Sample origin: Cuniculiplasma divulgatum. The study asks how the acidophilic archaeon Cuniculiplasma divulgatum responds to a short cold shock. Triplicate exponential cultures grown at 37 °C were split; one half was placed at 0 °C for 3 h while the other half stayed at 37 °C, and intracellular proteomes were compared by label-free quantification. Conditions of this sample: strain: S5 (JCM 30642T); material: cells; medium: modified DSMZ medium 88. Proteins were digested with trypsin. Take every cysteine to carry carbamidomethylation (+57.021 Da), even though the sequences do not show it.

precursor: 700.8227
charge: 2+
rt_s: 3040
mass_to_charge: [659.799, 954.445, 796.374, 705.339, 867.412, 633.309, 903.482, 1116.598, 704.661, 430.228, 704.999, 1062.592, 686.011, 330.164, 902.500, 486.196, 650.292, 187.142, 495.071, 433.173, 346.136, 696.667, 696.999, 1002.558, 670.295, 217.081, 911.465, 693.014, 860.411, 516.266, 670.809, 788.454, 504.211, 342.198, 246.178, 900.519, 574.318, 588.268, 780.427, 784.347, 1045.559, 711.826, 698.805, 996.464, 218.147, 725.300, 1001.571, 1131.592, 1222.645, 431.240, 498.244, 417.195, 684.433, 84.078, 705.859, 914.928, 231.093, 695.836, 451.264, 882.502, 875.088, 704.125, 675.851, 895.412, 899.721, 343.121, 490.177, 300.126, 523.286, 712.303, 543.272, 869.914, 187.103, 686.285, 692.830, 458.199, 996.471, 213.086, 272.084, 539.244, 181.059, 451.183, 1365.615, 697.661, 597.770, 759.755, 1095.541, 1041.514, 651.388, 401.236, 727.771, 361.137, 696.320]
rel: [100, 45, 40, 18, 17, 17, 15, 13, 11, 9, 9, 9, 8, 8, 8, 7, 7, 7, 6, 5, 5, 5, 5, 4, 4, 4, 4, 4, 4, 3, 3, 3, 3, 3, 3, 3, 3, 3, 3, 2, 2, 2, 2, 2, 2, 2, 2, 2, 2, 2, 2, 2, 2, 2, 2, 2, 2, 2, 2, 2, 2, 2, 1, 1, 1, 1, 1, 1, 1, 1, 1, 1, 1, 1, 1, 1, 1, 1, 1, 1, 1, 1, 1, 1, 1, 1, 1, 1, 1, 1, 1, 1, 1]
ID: SDSAEMETVYLR, highly likely
Chemical formula: C58H93N15O23S | Calculated mass: 1399.6289 Da | Error: +1.4 ppm | Bonds covered: 5 of 11 | Precursor neutral mass: 1399.631 Da | Stretches of unproven order: S1-A4, T8-V9, Y10-R12
Ions assigned:
272.084	b3-H2O
343.121	b4-H2O
361.137	b4
451.264	y3
490.177	b5
651.388	y5
780.427	y6
911.465	y7